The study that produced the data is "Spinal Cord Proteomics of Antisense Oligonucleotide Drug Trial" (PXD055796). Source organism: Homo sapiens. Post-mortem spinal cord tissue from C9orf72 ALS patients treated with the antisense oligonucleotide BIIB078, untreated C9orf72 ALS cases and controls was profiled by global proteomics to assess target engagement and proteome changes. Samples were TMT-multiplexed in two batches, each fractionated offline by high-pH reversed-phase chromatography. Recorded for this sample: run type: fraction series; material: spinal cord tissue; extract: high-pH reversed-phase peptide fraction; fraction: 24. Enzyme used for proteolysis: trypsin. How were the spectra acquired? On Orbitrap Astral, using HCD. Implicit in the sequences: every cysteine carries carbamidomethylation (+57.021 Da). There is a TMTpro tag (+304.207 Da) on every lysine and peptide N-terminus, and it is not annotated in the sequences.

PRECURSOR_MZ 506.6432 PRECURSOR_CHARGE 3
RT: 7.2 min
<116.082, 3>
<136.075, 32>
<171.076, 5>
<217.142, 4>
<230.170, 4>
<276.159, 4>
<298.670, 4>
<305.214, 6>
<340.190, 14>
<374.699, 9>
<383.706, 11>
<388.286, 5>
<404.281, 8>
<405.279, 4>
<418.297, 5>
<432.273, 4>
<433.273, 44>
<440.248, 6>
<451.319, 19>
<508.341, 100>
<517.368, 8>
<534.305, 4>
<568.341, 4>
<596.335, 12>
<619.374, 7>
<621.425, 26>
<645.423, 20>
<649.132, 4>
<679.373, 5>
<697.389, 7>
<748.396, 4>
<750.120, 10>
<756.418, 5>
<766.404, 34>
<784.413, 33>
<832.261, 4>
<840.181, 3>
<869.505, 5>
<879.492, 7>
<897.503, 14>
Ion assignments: 451.32 y1 +K | 508.34 y2 +G | 621.43 y3 +L | 433.27 b1 +Q | 596.34 b2 +Y | 697.39 b3 +T | 784.41 b4 +S | 897.50 b5 +L | 679.37 b3-H2O | 766.40 b4-H2O | 879.49 b5-H2O | 405.28 a1 | 568.34 a2 | 756.42 a4 | 869.51 a5 | 136.08 immonium Y | 305.21 cleaved tag
Peptide call: QYTSLLGK - 99%
Modified residues: only the fixed ones
Chemical formula: C57[13C]14H118N12[15N]4O19
Theoretical neutral mass: 1516.9110 Da
Precursor mass error: -2.1 ppm
Bond coverage: 7 of 7
Species: Homo sapiens
Measured neutral mass: 1516.908 Da